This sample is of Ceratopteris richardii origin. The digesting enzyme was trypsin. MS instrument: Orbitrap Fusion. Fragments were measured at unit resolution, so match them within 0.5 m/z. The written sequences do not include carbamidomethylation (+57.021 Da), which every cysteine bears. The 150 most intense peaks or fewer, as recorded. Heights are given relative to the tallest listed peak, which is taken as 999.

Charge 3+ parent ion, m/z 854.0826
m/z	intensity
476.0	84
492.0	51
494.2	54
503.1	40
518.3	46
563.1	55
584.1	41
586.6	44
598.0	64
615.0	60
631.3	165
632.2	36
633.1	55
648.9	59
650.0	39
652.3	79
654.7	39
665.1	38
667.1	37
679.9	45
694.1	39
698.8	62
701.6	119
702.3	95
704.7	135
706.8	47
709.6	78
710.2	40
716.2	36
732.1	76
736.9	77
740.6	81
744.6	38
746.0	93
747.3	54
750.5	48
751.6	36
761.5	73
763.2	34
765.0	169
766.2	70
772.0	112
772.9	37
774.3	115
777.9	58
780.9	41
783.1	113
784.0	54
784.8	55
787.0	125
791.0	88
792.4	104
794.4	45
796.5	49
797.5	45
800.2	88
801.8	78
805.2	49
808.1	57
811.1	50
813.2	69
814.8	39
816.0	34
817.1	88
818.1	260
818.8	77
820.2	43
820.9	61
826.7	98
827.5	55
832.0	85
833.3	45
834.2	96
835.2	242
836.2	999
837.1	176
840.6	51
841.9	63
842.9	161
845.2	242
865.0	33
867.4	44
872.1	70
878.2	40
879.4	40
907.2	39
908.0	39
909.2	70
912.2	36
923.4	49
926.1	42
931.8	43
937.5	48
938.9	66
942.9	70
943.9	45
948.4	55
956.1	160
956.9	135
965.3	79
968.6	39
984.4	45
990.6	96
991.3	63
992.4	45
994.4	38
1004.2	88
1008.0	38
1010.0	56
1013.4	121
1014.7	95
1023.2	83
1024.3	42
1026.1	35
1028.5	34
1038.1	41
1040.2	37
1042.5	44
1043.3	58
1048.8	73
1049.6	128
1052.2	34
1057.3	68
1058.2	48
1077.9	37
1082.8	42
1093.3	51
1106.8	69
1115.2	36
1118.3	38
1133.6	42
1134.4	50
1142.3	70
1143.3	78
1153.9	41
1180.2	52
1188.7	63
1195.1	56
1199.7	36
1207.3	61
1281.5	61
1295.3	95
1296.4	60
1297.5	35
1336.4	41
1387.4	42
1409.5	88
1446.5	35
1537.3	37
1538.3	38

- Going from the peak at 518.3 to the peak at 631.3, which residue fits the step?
  With a residue mass of 113.1, leucine or isoleucine (L/I) matches the gap of 113.0.

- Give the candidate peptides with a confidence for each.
  LAYVALDYEQELETANSSSSLEK
Certainty: 99%
Alternatives: nothing close

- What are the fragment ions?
  518.3 b5, 631.3 b6, 704.7 b12^2+, 826.7 y15^2+, 956.1 b17^2+, 990.6 b18-H2O^2+